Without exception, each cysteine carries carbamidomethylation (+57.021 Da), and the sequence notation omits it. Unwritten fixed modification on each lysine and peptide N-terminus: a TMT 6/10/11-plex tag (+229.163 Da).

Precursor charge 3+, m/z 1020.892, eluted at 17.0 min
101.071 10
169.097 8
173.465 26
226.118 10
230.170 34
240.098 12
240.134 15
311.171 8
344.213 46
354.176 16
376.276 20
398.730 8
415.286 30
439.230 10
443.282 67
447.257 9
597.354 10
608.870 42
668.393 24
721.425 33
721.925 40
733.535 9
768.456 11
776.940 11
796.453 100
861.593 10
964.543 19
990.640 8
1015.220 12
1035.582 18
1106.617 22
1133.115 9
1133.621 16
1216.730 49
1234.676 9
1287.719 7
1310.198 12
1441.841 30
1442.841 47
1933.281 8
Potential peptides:
#1 NVPGAQPAAAQQQQ(deam)PQPEEQKK, probability 30%
#2 NVPGAQPAAAQQQ(deam)QPQPEEQKK, probability 30%
#3 NVPGAQPAAAQQ(deam)QQPQPEEQKK, probability 25%
#4 NVPGAQPAAAQQQQPQ(deam)PEEQKK, probability 10%
Protein match: Dolichyl-phosphate-mannose--protein mannosyltransferase (CTHT_0008630, G0S039); Location: 23-44; Species: Chaetomium thermophilum
Ions assigned (first sequence):
101.071 immonium Q
169.097 int. PA
226.118 int. QP
230.170 whole tag
240.134 int. PAA
311.171 int. PAAA
344.213 b1
354.176 int. PGAQ
376.276 y1
415.286 a2
439.230 int. PAAAQ
443.282 b2
597.354 b4
608.870 y6^2
668.393 b5
721.425 y8^2
721.925 y8^2+i
733.535 y2
768.456 a6
776.940 y9-H2O^2
796.453 b6
861.593 y3
964.543 b8
990.640 y4
1015.220 precursor-NH3^3
1035.582 b9
1106.617 b10
1133.115 y16^2
1133.621 y16^2+i
1216.730 y6
1234.676 b11
1441.841 y8
1442.841 y8+i

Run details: Sampled organism(s): Thermochaetoides thermophila. Conditions of this sample: strain: CGMCC 3.17990; material: mycelium; medium: CCM medium; time: 3 days growth; temperature: 30, 50 and 55 °C mixed in one TMT set; fraction: 4. Peptides were produced with trypsin as the protease. The instrument in this experiment was Q Exactive Plus; ions were fragmented by HCD.